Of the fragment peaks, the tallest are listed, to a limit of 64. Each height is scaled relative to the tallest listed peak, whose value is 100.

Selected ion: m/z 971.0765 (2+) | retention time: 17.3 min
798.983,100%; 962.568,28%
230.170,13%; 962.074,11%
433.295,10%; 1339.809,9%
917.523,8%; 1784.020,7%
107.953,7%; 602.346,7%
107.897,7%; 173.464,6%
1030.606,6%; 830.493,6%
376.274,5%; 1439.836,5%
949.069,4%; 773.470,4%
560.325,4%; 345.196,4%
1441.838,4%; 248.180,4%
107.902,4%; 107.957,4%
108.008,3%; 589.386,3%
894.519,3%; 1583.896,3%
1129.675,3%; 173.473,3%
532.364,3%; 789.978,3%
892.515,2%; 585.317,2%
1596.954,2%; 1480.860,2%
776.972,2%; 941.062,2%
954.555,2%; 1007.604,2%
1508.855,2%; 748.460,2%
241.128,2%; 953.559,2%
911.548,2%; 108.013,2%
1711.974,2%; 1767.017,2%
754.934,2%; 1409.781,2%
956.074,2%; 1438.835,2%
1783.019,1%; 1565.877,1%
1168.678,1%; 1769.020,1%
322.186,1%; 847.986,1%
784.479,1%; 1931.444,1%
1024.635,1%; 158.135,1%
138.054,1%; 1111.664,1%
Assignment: (tmt)-DTRPIVISGPSGVGK(tmt) (confidence 99%)
Elemental formula: C80[13C]8H151N21[15N]2O25 | Calculated mass: 1940.1461 Da | Precursor mass error: -3.9 ppm | Explained intensity: 72% | Bond coverage: 12 of 14 | Taxon: Chaetomium thermophilum | Observed mass: 1940.138 Da
What each peak is:
376.274 → y1
433.295 → y2
532.364 → y3
589.386 → y4
773.470 → y6
830.493 → y7
917.523 → y8
1030.606 → y9
1129.675 → y10
1339.809 → y12
748.460 → y13++
1596.954 → y14
798.983 → y14++
345.196 → b1
602.346 → b3
911.548 → b6
1024.635 → b7
1111.664 → b8
1168.678 → b9
1409.781 → b12
1508.855 → b13
754.934 → b13++
1565.877 → b14
789.978 → y14-H2O++
585.317 → b3-NH3
894.519 → b6-NH3
1007.604 → b7-NH3
1480.860 → a13
962.074 → parent-H2O++
962.568 → parent-NH3++
230.170 → tag ion

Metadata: Sample from Thermochaetoides thermophila. Conditions of this sample: strain: CGMCC 3.17990; material: mycelium; medium: CCM medium; time: 3 days growth; temperature: 30, 50 and 55 °C mixed in one TMT set; fraction: 18. The peptides come from proteins digested with trypsin. Run on Q Exactive Plus, fragmented with HCD.